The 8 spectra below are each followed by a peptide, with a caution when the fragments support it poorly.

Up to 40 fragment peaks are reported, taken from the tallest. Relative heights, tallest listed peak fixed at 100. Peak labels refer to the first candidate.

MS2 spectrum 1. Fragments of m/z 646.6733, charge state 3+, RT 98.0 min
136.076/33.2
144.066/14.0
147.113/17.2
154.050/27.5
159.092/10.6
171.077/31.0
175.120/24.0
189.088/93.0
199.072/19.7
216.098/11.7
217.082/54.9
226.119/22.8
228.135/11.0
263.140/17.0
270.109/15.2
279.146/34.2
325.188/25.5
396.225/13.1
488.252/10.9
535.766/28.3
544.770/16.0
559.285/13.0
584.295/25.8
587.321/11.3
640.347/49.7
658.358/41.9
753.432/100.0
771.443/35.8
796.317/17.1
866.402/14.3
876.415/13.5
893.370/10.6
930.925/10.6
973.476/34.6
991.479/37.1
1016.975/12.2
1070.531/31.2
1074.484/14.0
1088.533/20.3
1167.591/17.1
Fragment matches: none made
Candidates, best first: unknown

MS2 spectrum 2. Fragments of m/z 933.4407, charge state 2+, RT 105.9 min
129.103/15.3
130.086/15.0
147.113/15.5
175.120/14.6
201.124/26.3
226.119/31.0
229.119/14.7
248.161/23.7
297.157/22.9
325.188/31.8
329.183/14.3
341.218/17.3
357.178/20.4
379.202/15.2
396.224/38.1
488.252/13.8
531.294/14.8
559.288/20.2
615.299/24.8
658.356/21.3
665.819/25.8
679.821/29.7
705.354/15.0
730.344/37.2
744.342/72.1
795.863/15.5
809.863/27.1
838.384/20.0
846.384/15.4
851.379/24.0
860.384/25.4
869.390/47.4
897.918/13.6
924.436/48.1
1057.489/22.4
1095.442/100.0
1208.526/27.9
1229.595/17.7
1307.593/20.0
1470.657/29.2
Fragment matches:
m/z 147.113: y_1 +K
m/z 248.161: y_2 +T
m/z 379.202: y_3 +M
m/z 1095.442: y_9
m/z 1208.526: y_10 +L
m/z 1307.593: y_11 +V
m/z 1470.657: y_12 +Y
m/z 897.918: y_15++ +PQV
m/z 297.157: b_3 +APQ
m/z 396.224: b_4 +V
m/z 559.288: b_5 +Y
m/z 658.356: b_6 +V
m/z 1229.595: b_11
m/z 129.103: y_1-H2O
m/z 130.086: y_1-NH3
m/z 531.294: a_5
m/z 924.436: parent-H2O++
m/z 226.119: internal-PQ
m/z 325.188: internal-PQV
m/z 488.252: internal-PQVY
Candidates, best first:
1. APQVYVLPPPEEEMTK plus a potassium ion in place of a proton (+37.956 Da), site not determined, 0.90

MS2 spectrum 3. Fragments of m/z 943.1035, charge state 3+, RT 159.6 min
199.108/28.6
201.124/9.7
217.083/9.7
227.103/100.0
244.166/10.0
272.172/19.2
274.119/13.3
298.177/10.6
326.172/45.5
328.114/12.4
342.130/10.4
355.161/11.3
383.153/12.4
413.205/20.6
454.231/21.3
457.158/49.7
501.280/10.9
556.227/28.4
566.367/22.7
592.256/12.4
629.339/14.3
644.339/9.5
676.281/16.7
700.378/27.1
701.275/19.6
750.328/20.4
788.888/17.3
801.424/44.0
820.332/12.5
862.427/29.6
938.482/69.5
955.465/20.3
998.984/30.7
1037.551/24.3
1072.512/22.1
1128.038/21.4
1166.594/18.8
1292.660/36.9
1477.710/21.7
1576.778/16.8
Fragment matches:
m/z 272.172: y_2 +PR
m/z 501.280: y_4 +TQ
m/z 629.339: y_5 +Q
m/z 700.378: y_6 +A
m/z 801.424: y_7 +T
m/z 938.482: y_8 +H
m/z 1037.551: y_9 +V
m/z 1166.594: y_10 +E
m/z 1477.710: y_13 +D(-18.01)DV
m/z 1576.778: y_14 +V
m/z 788.888: y_14++
m/z 862.427: y_15++ +F
m/z 955.465: y_16++ +W
m/z 998.984: y_17++ +S
m/z 1072.512: y_18++ +F
m/z 328.114: b_3 +DDP
m/z 457.158: b_4 +E
m/z 556.227: b_5 +V
m/z 1128.038: y_19-NH3++
m/z 199.108: internal-PE-CO
m/z 227.103: internal-PE
m/z 274.119: internal-SW
m/z 326.172: internal-PEV
m/z 342.130: internal-DPE
m/z 454.231: internal-PEVQ
Candidates, best first:
1. DDPEVQFSWFVD(-18.01)DVEVHTAQTQPR, 0.45
2. DDPEVQFSWFVDD(-18.01)VEVHTAQTQPR, 0.40
The fragments leave the site open.

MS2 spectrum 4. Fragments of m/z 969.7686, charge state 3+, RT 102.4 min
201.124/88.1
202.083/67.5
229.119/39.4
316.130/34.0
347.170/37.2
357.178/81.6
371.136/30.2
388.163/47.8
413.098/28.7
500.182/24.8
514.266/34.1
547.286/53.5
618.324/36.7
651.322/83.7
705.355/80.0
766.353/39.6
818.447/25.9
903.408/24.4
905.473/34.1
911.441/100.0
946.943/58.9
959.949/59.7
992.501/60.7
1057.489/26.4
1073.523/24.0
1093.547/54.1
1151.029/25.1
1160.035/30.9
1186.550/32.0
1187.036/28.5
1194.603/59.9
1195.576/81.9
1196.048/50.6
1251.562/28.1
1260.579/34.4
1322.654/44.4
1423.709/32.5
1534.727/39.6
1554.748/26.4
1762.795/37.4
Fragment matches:
m/z 514.266: y_4
m/z 651.322: y_5 +H
m/z 766.353: y_6 +N(+0.98)
m/z 903.408: y_7 +H
m/z 1073.523: y_9 +GL
m/z 1160.035: y_20++
m/z 202.083: b_2 +SN
m/z 388.163: b_3 +W
m/z 1534.727: y_13-NH3
m/z 1151.029: y_20-H2O++
m/z 1186.550: y_21-H2O++
m/z 1187.036: y_21-NH3++
m/z 1251.562: y_22-NH3++
m/z 371.136: b_3-NH3
m/z 500.182: b_4-NH3
Candidates, best first:
1. SNWEAGNTFTC(+57.02)SVLHEGLHN(+0.98)HHTEK selected as M+1, 0.85
Chemical formula: C124H180N38O42S
Bond coverage: 8 of 24

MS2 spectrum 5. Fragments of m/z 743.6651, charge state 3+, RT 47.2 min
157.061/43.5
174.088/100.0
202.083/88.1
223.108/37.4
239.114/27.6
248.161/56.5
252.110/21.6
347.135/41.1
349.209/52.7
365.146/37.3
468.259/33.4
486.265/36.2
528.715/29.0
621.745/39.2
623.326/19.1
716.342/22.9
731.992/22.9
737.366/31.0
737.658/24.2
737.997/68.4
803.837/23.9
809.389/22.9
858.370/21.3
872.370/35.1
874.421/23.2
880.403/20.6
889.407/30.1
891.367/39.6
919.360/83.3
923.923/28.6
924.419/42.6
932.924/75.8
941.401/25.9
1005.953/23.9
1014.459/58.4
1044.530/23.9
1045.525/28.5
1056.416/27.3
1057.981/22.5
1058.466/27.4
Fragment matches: none made
Candidates, best first: no confident match

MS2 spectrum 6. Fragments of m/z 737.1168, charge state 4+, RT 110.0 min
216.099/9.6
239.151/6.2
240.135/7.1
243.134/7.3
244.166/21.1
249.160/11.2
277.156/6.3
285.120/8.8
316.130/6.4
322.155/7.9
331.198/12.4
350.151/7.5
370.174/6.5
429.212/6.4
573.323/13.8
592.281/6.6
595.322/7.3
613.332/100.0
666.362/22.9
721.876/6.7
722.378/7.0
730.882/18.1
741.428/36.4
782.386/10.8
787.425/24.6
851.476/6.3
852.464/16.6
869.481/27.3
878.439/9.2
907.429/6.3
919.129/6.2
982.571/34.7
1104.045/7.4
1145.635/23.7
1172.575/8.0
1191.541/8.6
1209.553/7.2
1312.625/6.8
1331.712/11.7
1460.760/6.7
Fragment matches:
m/z 244.166: y_2 +PK
m/z 331.198: y_3 +S
m/z 613.332: y_6 +PGQ
m/z 741.428: y_7 +K
m/z 869.481: y_8 +Q
m/z 982.571: y_9 +L
m/z 1145.635: y_10 +Y
m/z 573.323: y_10++
m/z 1331.712: y_11 +W
m/z 666.362: y_11++
m/z 1460.760: y_12 +E
m/z 730.882: y_12++
m/z 787.425: y_13++ +L
m/z 1104.045: y_19++
m/z 1172.575: y_20++ +H
m/z 1209.553: b_12
m/z 595.322: y_6-H2O
m/z 851.476: y_8-H2O
m/z 852.464: y_8-NH3
m/z 721.876: y_12-H2O++
m/z 285.120: b_3-H2O
m/z 1191.541: b_12-H2O
m/z 216.099: internal-SQ
m/z 243.134: internal-LE
m/z 249.160: internal-YL-CO
m/z 277.156: internal-YL
m/z 316.130: internal-EW
m/z 322.155: internal-WY-CO
m/z 350.151: internal-WY
m/z 370.174: internal-PGQS
m/z 429.212: internal-LEW
m/z 592.281: internal-YLEW
m/z 722.378: y_12-H2O++ 13C
Candidates, best first:
1. SSQSIVHTN(-17.03)GNTYLEWYLQKPGQSPK, 0.35
2. SSQSIVHTNGN(-17.03)TYLEWYLQKPGQSPK, 0.35
The fragments leave the site open.

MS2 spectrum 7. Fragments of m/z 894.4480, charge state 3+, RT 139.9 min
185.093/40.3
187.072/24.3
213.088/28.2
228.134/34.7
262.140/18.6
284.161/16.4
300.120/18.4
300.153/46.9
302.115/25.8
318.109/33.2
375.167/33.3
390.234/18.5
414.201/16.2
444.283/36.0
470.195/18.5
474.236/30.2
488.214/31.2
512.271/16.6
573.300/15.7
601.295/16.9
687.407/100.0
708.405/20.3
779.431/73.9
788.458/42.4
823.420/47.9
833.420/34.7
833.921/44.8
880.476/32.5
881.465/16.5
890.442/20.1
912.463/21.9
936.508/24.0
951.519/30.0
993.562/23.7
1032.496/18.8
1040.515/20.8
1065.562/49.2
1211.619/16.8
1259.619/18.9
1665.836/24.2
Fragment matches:
m/z 262.140: y_2 +DK
m/z 390.234: y_3 +K
m/z 687.407: y_6 +PSL
m/z 788.458: y_7 +T
m/z 951.519: y_8 +Y
m/z 1065.562: y_9 +N
m/z 1665.836: y_15
m/z 833.420: y_15++
m/z 890.442: y_16++ +N
m/z 300.153: b_3 +GLE
m/z 1259.619: b_23-NH3++
m/z 300.120: internal-PDS
m/z 414.201: internal-GEIN
m/z 833.921: y_15++ 13C
Candidates, best first:
1. GLEW(+3.99)IGEINPDSSTINYTPSLKDK, 0.35

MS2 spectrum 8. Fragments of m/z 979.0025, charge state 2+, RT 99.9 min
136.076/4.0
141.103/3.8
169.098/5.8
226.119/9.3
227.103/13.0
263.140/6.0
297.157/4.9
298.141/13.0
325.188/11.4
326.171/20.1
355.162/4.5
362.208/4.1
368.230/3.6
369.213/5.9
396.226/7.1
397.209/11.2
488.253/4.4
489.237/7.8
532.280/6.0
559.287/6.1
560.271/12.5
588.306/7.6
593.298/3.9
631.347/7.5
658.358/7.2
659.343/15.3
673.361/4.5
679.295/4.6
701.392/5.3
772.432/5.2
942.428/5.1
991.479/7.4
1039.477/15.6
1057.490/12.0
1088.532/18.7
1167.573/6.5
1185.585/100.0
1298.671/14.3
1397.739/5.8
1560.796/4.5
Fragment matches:
m/z 991.479: y_8
m/z 1088.532: y_9 +P
m/z 1185.585: y_10 +P
m/z 593.298: y_10++
m/z 1298.671: y_11 +L
m/z 1397.739: y_12 +V
m/z 1560.796: y_13 +Y
m/z 169.098: b_2 +AP
m/z 298.141: b_3 +Q(+0.98)
m/z 397.209: b_4 +V
m/z 560.271: b_5 +Y
m/z 659.343: b_6 +V
m/z 772.432: b_7 +L
m/z 1167.573: y_10-H2O
m/z 141.103: a_2
m/z 369.213: a_4
m/z 532.280: a_5
m/z 631.347: a_6
m/z 227.103: internal-PQ(+0.98)
m/z 263.140: internal-VY
m/z 326.171: internal-PQ(+0.98)V
m/z 362.208: internal-VYV
m/z 489.237: internal-PQ(+0.98)VY
m/z 588.306: internal-PQ(+0.98)VYV
m/z 679.295: internal-PPPEEE
m/z 701.392: internal-PQ(+0.98)VYVL
m/z 136.076: Imm-Y
Candidates, best first:
1. APQ(+0.98)VYVLPPPEEEMTKK, 0.98
Chemical formula: C89H141N19O28S
Precursor mass error: -0.5 ppm
Bond coverage: 8 of 16
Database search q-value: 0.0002

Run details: Digested with trypsin. Which instrument and fragmentation? Q Exactive HF and HCD.